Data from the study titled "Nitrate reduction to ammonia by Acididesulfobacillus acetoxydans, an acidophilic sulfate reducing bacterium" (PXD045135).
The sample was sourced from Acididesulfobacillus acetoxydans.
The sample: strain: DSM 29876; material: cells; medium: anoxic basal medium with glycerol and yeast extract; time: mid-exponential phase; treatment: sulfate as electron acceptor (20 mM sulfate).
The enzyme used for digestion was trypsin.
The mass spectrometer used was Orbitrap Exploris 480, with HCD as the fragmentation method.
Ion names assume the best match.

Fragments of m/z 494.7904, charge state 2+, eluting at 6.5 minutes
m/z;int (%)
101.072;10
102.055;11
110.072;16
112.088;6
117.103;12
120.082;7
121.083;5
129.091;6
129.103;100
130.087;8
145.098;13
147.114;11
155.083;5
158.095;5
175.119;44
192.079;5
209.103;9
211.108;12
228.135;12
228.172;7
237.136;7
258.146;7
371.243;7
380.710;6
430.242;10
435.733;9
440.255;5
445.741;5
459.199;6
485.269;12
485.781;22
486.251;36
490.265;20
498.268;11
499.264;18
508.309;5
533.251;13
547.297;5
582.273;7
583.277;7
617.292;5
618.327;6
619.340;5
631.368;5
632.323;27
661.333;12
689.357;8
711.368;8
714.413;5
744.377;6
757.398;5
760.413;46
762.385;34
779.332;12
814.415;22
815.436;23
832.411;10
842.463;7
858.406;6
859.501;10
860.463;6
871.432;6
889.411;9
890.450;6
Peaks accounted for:
- 147.114: y(1)
- 860.463: y(7)
- 258.146: b(2)
- 486.251: b(4)
- 842.463: b(7)
- 129.103: y(1)-H2O
- 130.087: y(1)-NH3
- 714.413: y(6)-NH3
- 583.277: b(5)-H2O
- 711.368: b(6)-H2O
- 485.781: prec-H2O^2
- 102.055: E immonium
Shortlist: {"KEEVDKIK": "85%"}
Modified residues: none; Molecular formula: C43H77N11O15; Calculated monoisotopic mass: 987.5601 Da; Precursor mass error: +6.3 ppm; Backbone bonds with an ion: 4 of 7; Protein: Stage 0 sporulation protein A homolog (DEACI_0904, A0A8S0WEL8); Protein positions: 82-89; Protein's organism: Acididesulfobacillus acetoxydans